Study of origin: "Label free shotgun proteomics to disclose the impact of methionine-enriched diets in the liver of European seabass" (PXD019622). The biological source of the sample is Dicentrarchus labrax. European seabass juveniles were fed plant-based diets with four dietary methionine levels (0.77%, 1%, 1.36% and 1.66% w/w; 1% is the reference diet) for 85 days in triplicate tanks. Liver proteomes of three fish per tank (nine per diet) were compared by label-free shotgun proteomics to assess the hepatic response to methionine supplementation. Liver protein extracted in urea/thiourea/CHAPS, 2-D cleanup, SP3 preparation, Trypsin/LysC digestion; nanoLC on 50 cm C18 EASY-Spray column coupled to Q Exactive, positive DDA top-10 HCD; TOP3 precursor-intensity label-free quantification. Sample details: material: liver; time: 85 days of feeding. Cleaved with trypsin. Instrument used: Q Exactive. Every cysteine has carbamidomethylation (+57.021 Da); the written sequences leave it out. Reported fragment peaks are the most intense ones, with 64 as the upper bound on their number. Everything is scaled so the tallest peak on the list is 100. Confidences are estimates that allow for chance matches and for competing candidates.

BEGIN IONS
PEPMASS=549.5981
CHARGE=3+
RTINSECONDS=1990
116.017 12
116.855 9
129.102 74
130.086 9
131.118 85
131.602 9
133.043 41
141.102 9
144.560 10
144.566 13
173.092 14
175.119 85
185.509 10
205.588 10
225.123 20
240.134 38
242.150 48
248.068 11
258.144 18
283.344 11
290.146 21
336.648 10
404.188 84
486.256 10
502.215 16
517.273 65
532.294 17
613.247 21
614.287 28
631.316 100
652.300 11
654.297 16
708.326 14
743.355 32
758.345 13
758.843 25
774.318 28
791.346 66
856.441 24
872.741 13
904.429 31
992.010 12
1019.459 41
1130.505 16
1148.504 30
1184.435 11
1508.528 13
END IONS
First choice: LQEKEDLCNLNDR, 0.99
Modifications: only the fixed ones
Chemical formula: C66H111N21O26S
Calculated mass: 1645.7730 Da
Mass error: -0.3 ppm
Explained intensity: 67%
Cleavages seen: 10 of 12
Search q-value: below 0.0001
Protein match: Lamin A/C (LOC127367327, A0A8C4EMZ1)
Species: Dicentrarchus labrax
Marked peaks: 631.32 y5; 175.12 y1; 404.19 y3; 791.35 y6; 517.27 y4; 242.15 b2; 1019.46 y8; 133.04 imm C(cam); 240.13 internal EK-H2O; 743.36 b6; 904.43 y7; 1148.50 y9; 614.29 y5-NH3; 774.32 y6-NH3; 758.84 y12-NH3++; 856.44 b7; 290.15 y2; 225.12 b2-NH3; 258.14 internal EK; 502.22 internal EKED; 1130.51 b9; 758.35 y12-H2O++; 486.26 internal KEDL